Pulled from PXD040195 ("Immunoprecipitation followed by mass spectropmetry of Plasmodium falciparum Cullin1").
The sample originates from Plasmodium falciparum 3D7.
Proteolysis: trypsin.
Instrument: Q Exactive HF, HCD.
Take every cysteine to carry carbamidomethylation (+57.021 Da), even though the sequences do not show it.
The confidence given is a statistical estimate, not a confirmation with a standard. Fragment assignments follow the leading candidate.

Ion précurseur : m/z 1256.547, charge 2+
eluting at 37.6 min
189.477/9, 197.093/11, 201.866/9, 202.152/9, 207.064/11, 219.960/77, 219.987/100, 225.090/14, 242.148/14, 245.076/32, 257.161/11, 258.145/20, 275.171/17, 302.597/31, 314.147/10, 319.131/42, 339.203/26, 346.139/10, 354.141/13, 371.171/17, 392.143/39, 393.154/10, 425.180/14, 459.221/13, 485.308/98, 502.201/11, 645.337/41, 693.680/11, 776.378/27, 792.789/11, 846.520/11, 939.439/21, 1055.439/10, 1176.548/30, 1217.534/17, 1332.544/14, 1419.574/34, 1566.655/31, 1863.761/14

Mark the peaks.
  275.171 y2 +QK
  485.308 y4 +PL
  645.337 y5 +C
  776.378 y6 +M
  939.439 y7 +Y
  1217.534 y9 +YD
  1332.544 y10 +D
  1419.574 y11 +S
  1566.655 y12 +F
  245.076 b2 +ED
  392.143 b3 +F
  257.161 y2-H2O
  258.145 y2-NH3
  242.148 int(LQ)
  314.147 int(QNA)
  339.203 int(PLQ)
  371.171 int(CPL)

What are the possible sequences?
EDFLQQNAFSDYDYMCPLQK 0.99

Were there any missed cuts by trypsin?
No site was missed.

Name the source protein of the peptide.
V-type proton ATPase catalytic subunit A (vapA, Q76NM6), residues 511 to 530.

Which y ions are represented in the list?
y2, y4, y5, y6, y7, y9, y10, y11 and y12.